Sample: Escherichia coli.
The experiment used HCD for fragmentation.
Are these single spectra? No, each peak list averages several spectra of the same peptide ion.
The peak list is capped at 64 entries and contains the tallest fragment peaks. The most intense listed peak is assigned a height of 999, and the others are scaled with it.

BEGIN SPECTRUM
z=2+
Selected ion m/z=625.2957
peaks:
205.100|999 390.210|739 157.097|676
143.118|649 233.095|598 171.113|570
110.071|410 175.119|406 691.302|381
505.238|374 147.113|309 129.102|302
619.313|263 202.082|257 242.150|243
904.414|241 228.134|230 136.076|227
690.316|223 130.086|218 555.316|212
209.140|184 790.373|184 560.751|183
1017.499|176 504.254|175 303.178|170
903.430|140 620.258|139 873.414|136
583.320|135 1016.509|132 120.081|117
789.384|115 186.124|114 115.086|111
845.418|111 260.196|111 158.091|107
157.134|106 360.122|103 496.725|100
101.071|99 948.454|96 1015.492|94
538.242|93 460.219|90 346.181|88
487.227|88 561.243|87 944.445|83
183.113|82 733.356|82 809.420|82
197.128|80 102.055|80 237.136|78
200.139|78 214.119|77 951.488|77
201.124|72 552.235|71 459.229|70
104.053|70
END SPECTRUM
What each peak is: 175.119 = y1, 303.178 = y3, 390.210 = y4, 505.238 = y5, 620.258 = y6, 691.302 = y7, 790.373 = y8, 904.414 = y9, 1017.499 = y10, 233.095 = b2, 346.181 = b3, 460.219 = b4, 158.091 = y1-17, 487.227 = y5-18, 205.100 = a2, 104.053 = imm M
Match: TMLNVADN[+0.9840]SGAR
Certainty: 99%
Modified residues: deamidation on N8; Theoretical neutral mass: 1248.5769 Da; Share of listed intensity explained: 37%; Cleavages seen: 9 of 11